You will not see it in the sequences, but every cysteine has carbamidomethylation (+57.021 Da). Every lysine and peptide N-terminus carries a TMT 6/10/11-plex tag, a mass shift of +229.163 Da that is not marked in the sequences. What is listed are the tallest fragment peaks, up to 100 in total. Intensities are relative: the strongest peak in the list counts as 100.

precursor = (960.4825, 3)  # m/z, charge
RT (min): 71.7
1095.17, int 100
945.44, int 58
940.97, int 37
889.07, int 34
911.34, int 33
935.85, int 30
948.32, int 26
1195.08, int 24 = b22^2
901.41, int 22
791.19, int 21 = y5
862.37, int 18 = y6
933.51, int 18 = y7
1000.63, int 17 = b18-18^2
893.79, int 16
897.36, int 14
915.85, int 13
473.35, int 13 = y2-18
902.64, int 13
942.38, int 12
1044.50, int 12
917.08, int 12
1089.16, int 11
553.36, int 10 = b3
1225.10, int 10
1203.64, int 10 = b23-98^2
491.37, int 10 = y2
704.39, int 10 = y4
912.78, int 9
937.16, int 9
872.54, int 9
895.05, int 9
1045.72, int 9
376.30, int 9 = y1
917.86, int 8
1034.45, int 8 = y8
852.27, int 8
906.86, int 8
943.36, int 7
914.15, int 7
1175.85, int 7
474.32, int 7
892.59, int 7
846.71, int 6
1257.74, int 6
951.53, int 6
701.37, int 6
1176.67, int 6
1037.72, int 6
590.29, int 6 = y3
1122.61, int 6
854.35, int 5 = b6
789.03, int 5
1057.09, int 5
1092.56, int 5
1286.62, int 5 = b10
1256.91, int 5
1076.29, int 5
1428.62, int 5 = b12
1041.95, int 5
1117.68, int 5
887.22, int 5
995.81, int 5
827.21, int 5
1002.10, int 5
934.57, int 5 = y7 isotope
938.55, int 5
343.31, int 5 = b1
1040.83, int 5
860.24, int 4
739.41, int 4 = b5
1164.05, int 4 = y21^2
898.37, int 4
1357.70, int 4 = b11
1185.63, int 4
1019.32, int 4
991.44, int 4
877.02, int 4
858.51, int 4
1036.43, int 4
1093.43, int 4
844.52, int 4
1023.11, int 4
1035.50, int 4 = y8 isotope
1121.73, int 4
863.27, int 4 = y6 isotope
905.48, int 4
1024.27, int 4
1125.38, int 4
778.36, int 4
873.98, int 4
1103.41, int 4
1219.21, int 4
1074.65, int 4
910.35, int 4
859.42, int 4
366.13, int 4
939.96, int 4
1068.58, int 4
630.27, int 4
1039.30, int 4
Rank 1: LPISVDS[+79.9663]PPAAADSNTTAASNVDK - 95%
PTMs: phosphorylation on S7
Molecular formula: C114[13C]8H202N29[15N]2O46P
Calculated monoisotopic mass: 2878.4367 Da
Mass error: -3.8 ppm
Bonds covered: 15 of 23
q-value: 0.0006
Taxon: Homo sapiens
Precursor neutral mass: 2878.426 Da

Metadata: This one is from Homo sapiens. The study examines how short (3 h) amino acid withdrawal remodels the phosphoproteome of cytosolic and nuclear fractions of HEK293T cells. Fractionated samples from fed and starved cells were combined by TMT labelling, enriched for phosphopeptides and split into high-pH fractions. Recorded for this sample: strain: HEK293T; material: cells; extract: phosphopeptide enrichment (Fe-NTA); fraction: 6. Proteolytic enzyme: trypsin. Peptides were fragmented with CID and the spectra were recorded on Orbitrap Fusion Lumos. Expect fragment mass errors of up to 0.5 m/z.